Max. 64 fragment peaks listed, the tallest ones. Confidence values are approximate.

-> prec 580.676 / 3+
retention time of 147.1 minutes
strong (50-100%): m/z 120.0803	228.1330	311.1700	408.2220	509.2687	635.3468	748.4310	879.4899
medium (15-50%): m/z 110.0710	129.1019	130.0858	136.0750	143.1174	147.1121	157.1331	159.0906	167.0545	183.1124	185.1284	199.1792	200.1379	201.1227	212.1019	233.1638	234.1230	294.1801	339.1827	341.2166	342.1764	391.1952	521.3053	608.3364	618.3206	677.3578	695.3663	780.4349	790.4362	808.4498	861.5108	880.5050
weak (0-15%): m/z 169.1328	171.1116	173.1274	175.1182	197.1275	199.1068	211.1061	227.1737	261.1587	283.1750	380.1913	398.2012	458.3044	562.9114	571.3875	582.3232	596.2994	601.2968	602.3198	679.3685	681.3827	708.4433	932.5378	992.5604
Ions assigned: 147.1121 -> y1+ | 294.1801 -> y2+ | 408.2220 -> y3+ | 521.3053 -> y4+ | 261.1587 -> y4++ | 635.3468 -> y5+ | 748.4310 -> y6+ | 861.5108 -> y7+ | 197.1275 -> b2+ | 509.2687 -> b5+ | 608.3364 -> b6+ | 695.3663 -> b7+ | 808.4498 -> b8+ | 879.4899 -> b9+ | 129.1019 -> y1-H2O+ | 130.0858 -> y1-NH3+ | 391.1952 -> y3-NH3+ | 618.3206 -> y5-NH3+ | 677.3578 -> b7-H2O+ | 790.4362 -> b8-H2O+ | 169.1328 -> a2+ | 157.1331 -> LA-CO internal | 171.1116 -> PT-CO internal | 173.1274 -> SL-CO internal | 183.1124 -> SL-H2O internal | 185.1284 -> LA internal | 199.1068 -> PT internal | 199.1792 -> IL-CO internal | 200.1379 -> LN-CO internal | 201.1227 -> SL internal | 212.1019 -> PN internal | 227.1737 -> IL internal | 228.1330 -> LN internal | 311.1700 -> PNV internal | 341.2166 -> ILN internal | 342.1764 -> NLN internal | 398.2012 -> PNVS internal | 582.3232 -> PNVSLA internal | 596.2994 -> PTPNVS internal | 120.0803 -> immonium F
Proposed peptide: VPTPNVSLAILNLNFK
Est. probability: 99%
Competing matches: -
PTMs: none | Monoisotopic mass: 1738.9982 Da | Backbone bonds with an ion: 12 of 15 | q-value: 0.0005 | Precursor neutral mass: 1739.006 Da

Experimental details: Proteins were digested with trypsin. Spectra were recorded on Q Exactive using HCD fragmentation.